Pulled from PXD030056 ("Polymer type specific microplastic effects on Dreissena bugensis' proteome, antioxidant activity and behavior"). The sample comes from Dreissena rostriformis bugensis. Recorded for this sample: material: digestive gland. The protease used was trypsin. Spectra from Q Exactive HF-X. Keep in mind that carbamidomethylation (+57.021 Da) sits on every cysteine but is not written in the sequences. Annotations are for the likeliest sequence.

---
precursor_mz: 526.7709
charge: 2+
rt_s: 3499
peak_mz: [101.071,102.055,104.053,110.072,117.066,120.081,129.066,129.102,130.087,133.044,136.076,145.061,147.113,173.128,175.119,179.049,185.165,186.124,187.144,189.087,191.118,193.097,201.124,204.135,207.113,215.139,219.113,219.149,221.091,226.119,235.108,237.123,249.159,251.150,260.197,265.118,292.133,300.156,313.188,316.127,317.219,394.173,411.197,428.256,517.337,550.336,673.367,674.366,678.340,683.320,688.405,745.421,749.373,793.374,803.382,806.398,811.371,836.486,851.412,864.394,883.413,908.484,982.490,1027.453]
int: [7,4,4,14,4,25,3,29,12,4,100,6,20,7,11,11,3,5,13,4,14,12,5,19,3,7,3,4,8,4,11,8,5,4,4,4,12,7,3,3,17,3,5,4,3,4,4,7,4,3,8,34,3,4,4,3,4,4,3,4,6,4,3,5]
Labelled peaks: 147.113 is y1 +K; 204.135 is y2 +G; 317.219 is y3 +L; 517.337 is y5 +SI; 688.405 is y7 +GN; 745.421 is y8 +G; 908.484 is y9 +Y; 145.061 is b2 +SG; 129.102 is y1-18; 130.087 is y1-17; 186.124 is y2-18; 117.066 is a2; 316.127 is internal GGNS; 136.076 is imm Y
Suggested sequence: SGYGGNSILGK
How sure: 0.50
Next best: SGYGGNSLLGK (prob. 0.50)
Neutral mass: 1051.527 Da